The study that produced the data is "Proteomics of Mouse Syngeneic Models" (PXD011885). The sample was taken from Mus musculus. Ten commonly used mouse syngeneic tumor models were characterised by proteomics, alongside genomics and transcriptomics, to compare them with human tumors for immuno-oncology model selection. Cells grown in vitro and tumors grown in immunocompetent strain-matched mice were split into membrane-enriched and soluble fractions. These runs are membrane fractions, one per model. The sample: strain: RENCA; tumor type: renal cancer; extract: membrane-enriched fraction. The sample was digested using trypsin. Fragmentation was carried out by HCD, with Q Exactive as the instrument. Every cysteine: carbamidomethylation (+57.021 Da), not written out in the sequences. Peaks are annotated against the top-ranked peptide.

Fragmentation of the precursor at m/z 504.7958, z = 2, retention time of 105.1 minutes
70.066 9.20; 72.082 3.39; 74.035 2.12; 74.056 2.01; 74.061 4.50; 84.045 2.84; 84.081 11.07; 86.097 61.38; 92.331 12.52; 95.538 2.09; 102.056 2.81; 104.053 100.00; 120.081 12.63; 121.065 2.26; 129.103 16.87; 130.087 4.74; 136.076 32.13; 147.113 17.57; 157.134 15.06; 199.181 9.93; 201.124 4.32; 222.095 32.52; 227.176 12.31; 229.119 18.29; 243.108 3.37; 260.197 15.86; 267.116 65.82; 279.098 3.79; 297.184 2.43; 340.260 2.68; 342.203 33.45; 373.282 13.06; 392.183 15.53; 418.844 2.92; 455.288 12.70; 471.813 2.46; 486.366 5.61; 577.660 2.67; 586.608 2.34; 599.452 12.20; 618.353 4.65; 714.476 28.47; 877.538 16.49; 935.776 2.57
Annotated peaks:
ion	m/z
y1 +K	147.113
y2 +L	260.197
y3 +L	373.282
y4 +L	486.366
y5 +L	599.452
y6 +D	714.476
y7 +Y	877.538
y1-H2O	129.103
y1-NH3	130.087
a2	267.116
LL-CO internal	199.181
DL-CO internal	201.124
LL internal	227.176
DL internal	229.119
YD internal	279.098
LLL internal	340.260
DLL internal	342.203
YDL internal	392.183
DLLL internal	455.288
imm(K-NH3)	84.081
imm(L/I)	86.097
imm(M)	104.053
imm(Y)	136.076
Possible sequences:
  MYDLLLLK (confidence 0.99)
Modifications: none
Elemental formula: C48H81N9O12S
Monoisotopic mass: 1007.5725 Da
Matched intensity: 80%
Backbone bonds with an ion: 7 of 7
Source protein: Transient receptor potential cation channel subfamily V member 4 (Trpv4, Q9EPK8)
Position in protein: 345-352
Protein's organism: Mus musculus
Measured neutral mass: 1007.577 Da
Residues whose order the peaks leave open: none